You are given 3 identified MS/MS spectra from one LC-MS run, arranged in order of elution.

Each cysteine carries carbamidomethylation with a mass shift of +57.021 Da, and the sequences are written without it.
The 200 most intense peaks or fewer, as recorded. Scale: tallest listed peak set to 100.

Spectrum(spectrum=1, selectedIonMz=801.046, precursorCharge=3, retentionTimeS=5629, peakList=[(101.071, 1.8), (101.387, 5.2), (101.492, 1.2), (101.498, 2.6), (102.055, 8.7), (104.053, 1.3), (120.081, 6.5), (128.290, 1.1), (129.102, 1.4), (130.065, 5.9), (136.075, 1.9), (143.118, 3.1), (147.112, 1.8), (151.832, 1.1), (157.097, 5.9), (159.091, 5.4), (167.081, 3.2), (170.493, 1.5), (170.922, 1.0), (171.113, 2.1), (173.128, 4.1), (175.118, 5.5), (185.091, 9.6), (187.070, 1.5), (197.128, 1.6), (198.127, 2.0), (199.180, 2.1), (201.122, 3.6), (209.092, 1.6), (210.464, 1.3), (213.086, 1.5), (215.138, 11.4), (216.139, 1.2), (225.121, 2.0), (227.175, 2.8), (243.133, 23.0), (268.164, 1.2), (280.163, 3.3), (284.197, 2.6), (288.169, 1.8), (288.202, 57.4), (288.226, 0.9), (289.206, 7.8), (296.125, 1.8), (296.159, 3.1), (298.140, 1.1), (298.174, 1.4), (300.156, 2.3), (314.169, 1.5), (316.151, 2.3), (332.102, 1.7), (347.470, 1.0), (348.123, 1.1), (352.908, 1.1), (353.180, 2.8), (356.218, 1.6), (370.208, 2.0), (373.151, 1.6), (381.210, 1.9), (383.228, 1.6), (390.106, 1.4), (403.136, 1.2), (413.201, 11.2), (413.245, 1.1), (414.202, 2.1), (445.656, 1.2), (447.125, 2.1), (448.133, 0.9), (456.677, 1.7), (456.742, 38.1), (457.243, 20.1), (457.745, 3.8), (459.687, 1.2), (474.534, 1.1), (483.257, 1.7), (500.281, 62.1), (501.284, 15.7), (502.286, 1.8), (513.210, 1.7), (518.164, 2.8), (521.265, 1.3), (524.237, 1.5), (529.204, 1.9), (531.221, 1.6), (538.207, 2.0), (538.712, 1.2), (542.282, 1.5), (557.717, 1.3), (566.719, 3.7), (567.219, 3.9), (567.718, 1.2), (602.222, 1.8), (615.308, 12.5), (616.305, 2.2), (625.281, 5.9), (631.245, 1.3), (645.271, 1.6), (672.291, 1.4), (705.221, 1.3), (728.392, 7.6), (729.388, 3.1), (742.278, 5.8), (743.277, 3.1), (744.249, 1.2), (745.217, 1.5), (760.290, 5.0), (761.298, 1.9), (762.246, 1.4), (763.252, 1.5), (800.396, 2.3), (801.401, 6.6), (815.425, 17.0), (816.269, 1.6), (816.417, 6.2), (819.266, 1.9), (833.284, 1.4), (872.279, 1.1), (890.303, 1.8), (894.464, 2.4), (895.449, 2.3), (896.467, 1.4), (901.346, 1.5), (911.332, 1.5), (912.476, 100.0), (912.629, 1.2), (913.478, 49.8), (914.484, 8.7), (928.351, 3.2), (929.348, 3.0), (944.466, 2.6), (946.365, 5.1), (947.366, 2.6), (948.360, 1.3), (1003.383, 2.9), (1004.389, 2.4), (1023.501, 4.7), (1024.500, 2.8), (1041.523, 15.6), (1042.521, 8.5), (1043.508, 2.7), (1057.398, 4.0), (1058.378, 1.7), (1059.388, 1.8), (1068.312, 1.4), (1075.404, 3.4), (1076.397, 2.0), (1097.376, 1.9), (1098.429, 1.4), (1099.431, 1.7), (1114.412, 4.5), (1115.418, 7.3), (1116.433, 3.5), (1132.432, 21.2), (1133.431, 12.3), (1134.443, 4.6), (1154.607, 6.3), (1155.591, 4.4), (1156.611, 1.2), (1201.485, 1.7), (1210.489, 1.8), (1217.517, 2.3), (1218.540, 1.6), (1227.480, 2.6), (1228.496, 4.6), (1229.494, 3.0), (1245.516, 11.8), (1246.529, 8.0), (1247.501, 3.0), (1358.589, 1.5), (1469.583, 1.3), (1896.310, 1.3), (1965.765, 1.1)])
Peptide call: ELAGCNDWEGLLEPSLDPDLR selected as M+2 (firm, 99%)
Protein: Phospholipase A1 (AXG93_223s1230, A0A176W5H7)
Explained peaks:
102.055 → a1
143.118 → internal GL-CO
157.097 → internal PS-CO
159.091 → imm. W
167.081 → internal PS-H2O
171.113 → internal GL
173.128 → internal SL-CO
175.118 → y1
185.091 → internal PS
187.070 → internal EG
199.180 → internal LL-CO
201.122 → internal SL
213.086 → internal DP
215.138 → a2
216.139 → a2 isotope
225.121 → b2-H2O
227.175 → internal LL
243.133 → b2
280.163 → internal PSL-H2O
284.197 → internal GLL
288.202 → y2
289.206 → y2 isotope
296.159 → b3-H2O
298.140 → internal SLD-H2O
298.174 → internal PSL
300.156 → internal EGL
314.169 → b3
316.151 → internal SLD
332.102 → internal GCN
353.180 → b4-H2O
356.218 → internal LLE
373.151 → internal WEG
390.106 → internal CND
403.136 → internal AGCN
413.201 → internal PSLD
414.202 → internal PSLD isotope
447.125 → internal GCND
448.133 → internal GCND isotope
456.742 → y8(2+)
457.243 → y8(2+) isotope
457.745 → y8(2+) 2nd isotope
483.257 → y4-NH3
500.281 → y4
501.284 → y4 isotope
502.286 → y4 2nd isotope
513.210 → b5-H2O
521.265 → y9(2+)
531.221 → b5
615.308 → y5
625.281 → internal PSLDPD
728.392 → y6
729.388 → y6 isotope
742.278 → b7-H2O
743.277 → b7-H2O isotope
760.290 → b7
761.298 → b7 isotope
815.425 → y7
894.464 → y8-H2O
895.449 → y8-NH3
912.476 → y8
913.478 → y8 isotope
914.484 → y8 2nd isotope
928.351 → b8-H2O
929.348 → b8-H2O isotope
946.365 → b8
947.366 → b8 isotope
1023.501 → y9-H2O
1024.500 → y9-H2O isotope
1041.523 → y9
1042.521 → y9 isotope
1057.398 → b9-H2O
1058.378 → b9-NH3
1059.388 → b9-NH3 isotope
1075.404 → b9
1114.412 → b10-H2O
1115.418 → b10-H2O isotope
1132.432 → b10
1133.431 → b10 isotope
1134.443 → b10 2nd isotope
1154.607 → y10
1217.517 → a11
1228.496 → b11-NH3
1229.494 → b11-NH3 isotope
1245.516 → b11
1246.529 → b11 isotope
1358.589 → b12

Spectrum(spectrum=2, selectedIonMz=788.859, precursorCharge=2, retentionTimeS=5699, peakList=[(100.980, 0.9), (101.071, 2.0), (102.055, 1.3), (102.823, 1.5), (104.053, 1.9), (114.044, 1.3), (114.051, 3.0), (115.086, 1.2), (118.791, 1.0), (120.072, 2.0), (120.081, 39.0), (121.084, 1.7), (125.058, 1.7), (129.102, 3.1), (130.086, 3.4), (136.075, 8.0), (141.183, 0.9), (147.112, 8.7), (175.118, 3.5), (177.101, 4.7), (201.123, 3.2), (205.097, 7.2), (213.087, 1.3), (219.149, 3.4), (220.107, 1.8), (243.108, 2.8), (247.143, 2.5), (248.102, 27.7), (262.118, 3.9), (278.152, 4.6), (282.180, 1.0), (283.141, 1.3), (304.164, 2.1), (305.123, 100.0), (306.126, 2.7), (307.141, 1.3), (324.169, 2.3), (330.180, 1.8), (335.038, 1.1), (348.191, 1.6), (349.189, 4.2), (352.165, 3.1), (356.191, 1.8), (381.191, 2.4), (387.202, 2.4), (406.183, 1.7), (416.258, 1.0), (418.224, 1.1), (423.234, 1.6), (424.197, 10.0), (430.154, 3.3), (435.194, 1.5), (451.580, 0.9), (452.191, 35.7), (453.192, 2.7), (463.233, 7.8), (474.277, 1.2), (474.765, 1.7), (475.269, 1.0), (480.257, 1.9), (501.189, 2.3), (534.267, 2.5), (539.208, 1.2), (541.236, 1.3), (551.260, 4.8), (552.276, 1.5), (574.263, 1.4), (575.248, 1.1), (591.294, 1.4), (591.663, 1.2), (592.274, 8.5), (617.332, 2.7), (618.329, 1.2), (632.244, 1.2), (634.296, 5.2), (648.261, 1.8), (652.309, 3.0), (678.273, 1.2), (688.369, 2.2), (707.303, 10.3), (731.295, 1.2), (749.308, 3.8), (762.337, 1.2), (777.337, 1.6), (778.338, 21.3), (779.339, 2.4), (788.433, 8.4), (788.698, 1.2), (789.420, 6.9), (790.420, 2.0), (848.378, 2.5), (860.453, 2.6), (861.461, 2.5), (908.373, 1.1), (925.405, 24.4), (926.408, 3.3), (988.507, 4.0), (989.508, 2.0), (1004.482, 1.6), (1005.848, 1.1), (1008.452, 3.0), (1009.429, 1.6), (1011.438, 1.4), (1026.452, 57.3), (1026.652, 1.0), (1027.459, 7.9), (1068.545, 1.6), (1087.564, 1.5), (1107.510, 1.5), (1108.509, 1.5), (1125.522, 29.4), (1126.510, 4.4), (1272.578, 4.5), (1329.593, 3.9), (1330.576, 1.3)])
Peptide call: [+43.0058]-GFGFVTFADENAMK (good, 90%)
Protein: RRM domain-containing protein (AXG93_2415s1390, A0A176VUT7)
Explained peaks:
102.055 → imm. E
104.053 → imm. M
120.081 → imm. F
121.084 → imm. F isotope
129.102 → y1-H2O
130.086 → y1-NH3
147.112 → y1
177.101 → internal FG-CO
201.123 → internal VT
205.097 → internal FG
219.149 → internal FV-CO
220.107 → a2
247.143 → internal FV
248.102 → b2
278.152 → y2
304.164 → internal GFV
305.123 → b3
306.126 → b3 isotope
330.180 → internal FVT-H2O
348.191 → internal FVT
349.189 → y3
352.165 → internal FGF
424.197 → a4
430.154 → internal ADEN
452.191 → b4
453.192 → b4 isotope
463.233 → y4
551.260 → b5
574.263 → y5-H2O
575.248 → y5-NH3
592.274 → y5
634.296 → b6-H2O
652.309 → b6
707.303 → y6
778.338 → y7
779.339 → y7 isotope
908.373 → y8-NH3
925.405 → y8
926.408 → y8 isotope
1009.429 → y9-NH3
1026.452 → y9
1027.459 → y9 isotope
1107.510 → y10-H2O
1108.509 → y10-H2O isotope
1125.522 → y10
1272.578 → y11

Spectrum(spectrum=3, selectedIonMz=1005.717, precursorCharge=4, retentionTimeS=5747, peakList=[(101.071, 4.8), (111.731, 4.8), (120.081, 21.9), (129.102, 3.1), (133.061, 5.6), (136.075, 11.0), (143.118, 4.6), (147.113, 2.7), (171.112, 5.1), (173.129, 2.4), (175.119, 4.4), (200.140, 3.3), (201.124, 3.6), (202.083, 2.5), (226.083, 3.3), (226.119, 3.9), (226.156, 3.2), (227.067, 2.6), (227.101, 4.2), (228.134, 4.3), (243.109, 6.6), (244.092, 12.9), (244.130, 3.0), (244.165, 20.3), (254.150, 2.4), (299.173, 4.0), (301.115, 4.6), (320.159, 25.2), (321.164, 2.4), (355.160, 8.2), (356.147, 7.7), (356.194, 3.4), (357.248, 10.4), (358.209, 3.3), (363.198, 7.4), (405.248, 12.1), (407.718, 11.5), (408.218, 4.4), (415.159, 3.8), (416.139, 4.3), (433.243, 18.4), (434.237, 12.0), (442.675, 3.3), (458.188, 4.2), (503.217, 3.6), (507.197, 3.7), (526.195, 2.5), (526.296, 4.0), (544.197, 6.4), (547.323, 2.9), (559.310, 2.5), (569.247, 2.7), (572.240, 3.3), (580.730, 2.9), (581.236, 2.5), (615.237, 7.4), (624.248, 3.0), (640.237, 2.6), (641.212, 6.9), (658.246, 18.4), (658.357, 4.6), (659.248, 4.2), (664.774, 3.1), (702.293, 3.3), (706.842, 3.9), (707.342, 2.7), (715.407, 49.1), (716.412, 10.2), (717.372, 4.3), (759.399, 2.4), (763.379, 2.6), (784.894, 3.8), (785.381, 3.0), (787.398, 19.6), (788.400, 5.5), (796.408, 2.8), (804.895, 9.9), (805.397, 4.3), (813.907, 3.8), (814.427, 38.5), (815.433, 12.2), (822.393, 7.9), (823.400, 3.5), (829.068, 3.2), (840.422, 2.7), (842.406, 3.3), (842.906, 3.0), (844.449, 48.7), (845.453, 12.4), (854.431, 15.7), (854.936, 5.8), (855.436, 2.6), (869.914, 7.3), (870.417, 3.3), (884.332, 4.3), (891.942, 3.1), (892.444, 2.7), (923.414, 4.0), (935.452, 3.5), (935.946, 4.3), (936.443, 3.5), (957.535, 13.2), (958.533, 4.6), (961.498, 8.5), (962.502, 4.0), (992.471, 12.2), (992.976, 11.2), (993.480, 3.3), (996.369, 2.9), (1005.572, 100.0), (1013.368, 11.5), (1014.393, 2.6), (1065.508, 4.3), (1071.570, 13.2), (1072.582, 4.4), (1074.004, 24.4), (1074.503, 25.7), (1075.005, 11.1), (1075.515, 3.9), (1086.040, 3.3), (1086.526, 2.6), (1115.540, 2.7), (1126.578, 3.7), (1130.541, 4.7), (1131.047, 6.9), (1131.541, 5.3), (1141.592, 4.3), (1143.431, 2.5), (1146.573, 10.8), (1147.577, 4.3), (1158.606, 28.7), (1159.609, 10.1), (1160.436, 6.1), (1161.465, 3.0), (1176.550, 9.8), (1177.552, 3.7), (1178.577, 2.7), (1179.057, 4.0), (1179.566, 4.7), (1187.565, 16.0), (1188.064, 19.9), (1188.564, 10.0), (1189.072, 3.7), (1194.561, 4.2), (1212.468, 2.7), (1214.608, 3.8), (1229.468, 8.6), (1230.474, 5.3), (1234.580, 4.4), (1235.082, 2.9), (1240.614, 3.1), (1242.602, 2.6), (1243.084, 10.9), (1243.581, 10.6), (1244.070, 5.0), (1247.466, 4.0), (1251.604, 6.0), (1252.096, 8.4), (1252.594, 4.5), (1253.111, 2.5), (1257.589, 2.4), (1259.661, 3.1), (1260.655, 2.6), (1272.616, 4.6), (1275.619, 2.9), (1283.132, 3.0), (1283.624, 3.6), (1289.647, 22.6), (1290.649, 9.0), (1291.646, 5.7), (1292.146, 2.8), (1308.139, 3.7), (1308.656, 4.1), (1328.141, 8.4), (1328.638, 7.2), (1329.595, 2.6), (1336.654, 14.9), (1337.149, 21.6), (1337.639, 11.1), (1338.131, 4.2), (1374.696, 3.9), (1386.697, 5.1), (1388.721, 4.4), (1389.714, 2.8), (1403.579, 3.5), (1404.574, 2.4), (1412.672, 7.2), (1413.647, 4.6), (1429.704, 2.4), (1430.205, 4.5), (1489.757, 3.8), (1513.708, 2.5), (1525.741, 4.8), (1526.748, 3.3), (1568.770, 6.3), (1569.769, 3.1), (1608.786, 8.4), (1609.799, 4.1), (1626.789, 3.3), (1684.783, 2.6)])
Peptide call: DQGDQNPEEFSVGLQNLYNSVDGHDIGQFPGTSDLPK selected as M+2 (firm, 99%)
Protein: Amine oxidase domain-containing protein (AXG93_4034s1080, A0A176WQ61)
Explained peaks:
101.071 → imm. Q
120.081 → imm. F
129.102 → y1-H2O
136.075 → imm. Y
143.118 → internal GL-CO
147.113 → y1
171.112 → internal GL
200.140 → internal NL-CO
202.083 → internal NS
226.083 → b2-H2O
226.119 → internal SVG-H2O
226.156 → y2-H2O
227.067 → b2-NH3
227.101 → internal PE
228.134 → internal NL
243.109 → internal QN
244.092 → b2
244.130 → internal SVG
244.165 → y2
299.173 → internal GLQ
301.115 → b3
356.147 → internal PEE
356.194 → internal LQN
357.248 → y3
407.718 → y8(2+)
408.218 → y8(2+) isotope
415.159 → internal GDQN
416.139 → b4
458.188 → internal PGTSD
526.195 → b5-H2O
544.197 → b5
559.310 → y5
640.237 → b6-H2O
641.212 → b6-NH3
658.246 → b6
659.248 → b6 isotope
717.372 → y7
784.894 → y15(2+)
796.408 → y8-H2O
814.427 → y8
815.433 → y8 isotope
842.406 → y16(2+)
842.906 → y16(2+) isotope
884.332 → b8
891.942 → y17(2+)
892.444 → y17(2+) isotope
935.452 → y18(2+)
935.946 → y18(2+) isotope
936.443 → y18(2+) 2nd isotope
961.498 → y9
962.502 → y9 isotope
992.471 → y19(2+)
992.976 → y19(2+) isotope
993.480 → y19(2+) 2nd isotope
996.369 → b9-NH3
1013.368 → b9
1065.508 → y20-NH3(2+)
1074.004 → y20(2+)
1074.503 → y20(2+) isotope
1075.005 → y20(2+) 2nd isotope
1075.515 → y20(2+) 3rd isotope
1130.541 → y21(2+)
1131.047 → y21(2+) isotope
1131.541 → y21(2+) 2nd isotope
1143.431 → b10-NH3
1146.573 → y11
1147.577 → y11 isotope
1160.436 → b10
1178.577 → y22-H2O(2+)
1179.057 → y22-NH3(2+)
1179.566 → y22-NH3(2+) isotope
1187.565 → y22(2+)
1188.064 → y22(2+) isotope
1188.564 → y22(2+) 2nd isotope
1189.072 → y22(2+) 3rd isotope
1229.468 → b11-H2O
1230.474 → b11-H2O isotope
1242.602 → y23-H2O(2+)
1243.084 → y23-NH3(2+)
1243.581 → y23-NH3(2+) isotope
1247.466 → b11
1251.604 → y23(2+)
1252.096 → y23(2+) isotope
1252.594 → y23(2+) 2nd isotope
1259.661 → y12
1260.655 → y12 isotope
1308.139 → y24(2+)
1328.141 → y25-NH3(2+)
1328.638 → y25-NH3(2+) isotope
1336.654 → y25(2+)
1337.149 → y25(2+) isotope
1337.639 → y25(2+) 2nd isotope
1338.131 → y25(2+) 3rd isotope
1374.696 → y13
1403.579 → b13
1404.574 → b13 isotope
1429.704 → y27(2+)
1430.205 → y27(2+) isotope
1568.770 → y15
1569.769 → y15 isotope

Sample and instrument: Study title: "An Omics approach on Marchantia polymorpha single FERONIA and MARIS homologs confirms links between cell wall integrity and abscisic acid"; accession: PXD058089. Origin (species): Marchantia polymorpha. Conditions of this sample: run type: fraction series; material: thallus with rhizoids; pooled conditions: Tak-1, Tak-2, Mpfer-1, Mpmri-1; extract: strong cation exchange fractionation; fraction: SCX fraction 5. Proteins were cut into peptides with trypsin. The measurements used Q Exactive Plus as the mass spectrometer and HCD for fragmentation.